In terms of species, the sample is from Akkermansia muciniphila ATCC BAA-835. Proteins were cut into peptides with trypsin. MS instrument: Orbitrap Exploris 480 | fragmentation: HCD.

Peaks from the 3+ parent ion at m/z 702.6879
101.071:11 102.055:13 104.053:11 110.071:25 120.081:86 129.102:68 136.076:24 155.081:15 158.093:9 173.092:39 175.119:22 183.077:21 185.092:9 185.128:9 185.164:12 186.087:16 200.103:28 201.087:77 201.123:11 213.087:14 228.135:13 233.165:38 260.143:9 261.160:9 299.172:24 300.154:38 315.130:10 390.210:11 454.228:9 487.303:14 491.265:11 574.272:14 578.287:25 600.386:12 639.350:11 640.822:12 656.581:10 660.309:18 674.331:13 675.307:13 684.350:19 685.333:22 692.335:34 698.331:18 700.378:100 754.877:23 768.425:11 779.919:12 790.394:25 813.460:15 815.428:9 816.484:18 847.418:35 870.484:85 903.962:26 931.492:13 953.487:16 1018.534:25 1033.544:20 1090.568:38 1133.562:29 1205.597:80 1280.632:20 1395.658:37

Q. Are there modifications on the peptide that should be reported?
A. No modification to report.

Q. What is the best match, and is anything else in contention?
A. AEVLNAIDFDSDLCISRPK
Assignment confidence: very high

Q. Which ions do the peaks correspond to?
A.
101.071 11 n/a
102.055 13 immonium E
104.053 11 n/a
110.071 25 n/a
120.081 86 immonium F
129.102 68 y1-H2O+
136.076 24 n/a
155.081 15 n/a
158.093 9 n/a
173.092 39 a2+
175.119 22 n/a
183.077 21 b2-H2O+
185.092 9 n/a
185.128 9 n/a
185.164 12 n/a
186.087 16 n/a
200.103 28 n/a
201.087 77 b2+
201.123 11 n/a
213.087 14 n/a
228.135 13 n/a
233.165 38 n/a
260.143 9 n/a
261.160 9 n/a
299.172 24 int(LNA)
300.154 38 b3+
315.130 10 n/a
390.210 11 n/a
454.228 9 n/a
487.303 14 y4+
491.265 11 n/a
574.272 14 n/a
578.287 25 n/a
600.386 12 y5+
639.350 11 n/a
640.822 12 y11++
656.581 10 n/a
660.309 18 n/a
674.331 13 n/a
675.307 13 n/a
684.350 19 n/a
685.333 22 n/a
692.335 34 n/a
698.331 18 y12++
700.378 100 n/a
754.877 23 y13++
768.425 11 n/a
779.919 12 n/a
790.394 25 y14++
813.460 15 n/a
815.428 9 n/a
816.484 18 y7+
847.418 35 y15++
870.484 85 n/a
903.962 26 y16++
931.492 13 y8+
953.487 16 y17++
1018.534 25 y9+
1033.544 20 n/a
1090.568 38 n/a
1133.562 29 y10+
1205.597 80 n/a
1280.632 20 y11+
1395.658 37 y12+

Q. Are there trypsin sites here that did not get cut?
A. No missed cleavages.

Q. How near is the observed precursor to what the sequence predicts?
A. The m/z calculates to 702.6894, so the error is -2.1 ppm.

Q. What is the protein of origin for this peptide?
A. Methionine--tRNA ligase (Amuc_2103, B2UPN4), residues 201 to 219.